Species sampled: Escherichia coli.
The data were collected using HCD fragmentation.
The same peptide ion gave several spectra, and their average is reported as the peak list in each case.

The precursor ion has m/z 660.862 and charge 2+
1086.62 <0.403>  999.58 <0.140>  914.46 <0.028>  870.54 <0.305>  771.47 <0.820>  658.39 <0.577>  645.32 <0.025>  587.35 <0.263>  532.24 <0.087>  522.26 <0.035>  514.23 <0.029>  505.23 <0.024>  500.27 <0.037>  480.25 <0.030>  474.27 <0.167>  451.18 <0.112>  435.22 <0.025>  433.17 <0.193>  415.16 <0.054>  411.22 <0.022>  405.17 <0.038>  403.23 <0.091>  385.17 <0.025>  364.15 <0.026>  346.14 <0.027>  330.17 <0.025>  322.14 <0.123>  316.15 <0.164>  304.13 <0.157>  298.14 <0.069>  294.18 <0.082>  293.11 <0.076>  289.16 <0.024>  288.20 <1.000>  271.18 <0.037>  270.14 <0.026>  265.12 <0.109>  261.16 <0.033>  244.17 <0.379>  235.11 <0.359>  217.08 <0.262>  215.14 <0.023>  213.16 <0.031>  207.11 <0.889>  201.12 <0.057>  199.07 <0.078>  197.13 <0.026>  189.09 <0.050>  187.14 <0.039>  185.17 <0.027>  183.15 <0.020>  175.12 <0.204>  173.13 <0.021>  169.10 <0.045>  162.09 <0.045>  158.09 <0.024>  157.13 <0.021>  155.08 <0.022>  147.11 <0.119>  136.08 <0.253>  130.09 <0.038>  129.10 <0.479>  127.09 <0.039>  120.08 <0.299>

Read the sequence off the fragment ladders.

Given a precursor m/z of 660.862 and a charge of 2+, the neutral mass equals 1319.709 Da.

y ladder from the C-terminus, baseline water + proton = 19.018:
y1 175.12: +156.10 = R
y2 288.20: +113.08 = L/I
y3 403.23: +115.03 = D
y4 474.27: +71.04 = A
y5 587.35: +113.08 = L/I
y6 658.39: +71.04 = A
y7 771.47: +113.08 = L/I
y8 870.54: +99.07 = V
y9 999.58: +129.04 = E
y10 1086.62: +87.04 = S
How far from the last y ion to MH+? 234.10 = possibly A + Y, or F + S, or H + P (order not shown)

b ladder (N-terminus first), start = proton (1.007):
b2 235.11: +234.10 = possibly A + Y, or F + S, or H + P (order not shown)
b3 322.14: +87.03 = S
b4 451.18: +129.04 = E

That gives <234.10>SEVLALADLR; these steps do not settle the rest. L is written for L/I.

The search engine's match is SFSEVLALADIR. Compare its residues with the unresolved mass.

- SF: calculated 234.100, observed 234.10
The whole peptide comes to 1319.709 Da, against 1319.709 measured.

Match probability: 99%
Peaks accounted for: immonium F (120.08); y1-NH3 (158.09); y1 (175.12); internal-VL-CO (185.17); internal-SE-CO (189.09); internal-SE-H2O (199.07); a2 (207.11); internal-VL (213.16); internal-SE (217.08); b2 (235.11); y2-NH3 (271.18); y2 (288.20); internal-SEV-H2O (298.14); b3-H2O (304.13); internal-SEV (316.15); b3 (322.14); internal-FSE-H2O (346.14); internal-FSE (364.15); y3 (403.23); b4-H2O (433.17); b4 (451.18); y4 (474.27); b5-H2O (532.24); y5 (587.35); b6-H2O (645.32); y6 (658.39); y7 (771.47); y8 (870.54); y9 (999.58); y10 (1086.62)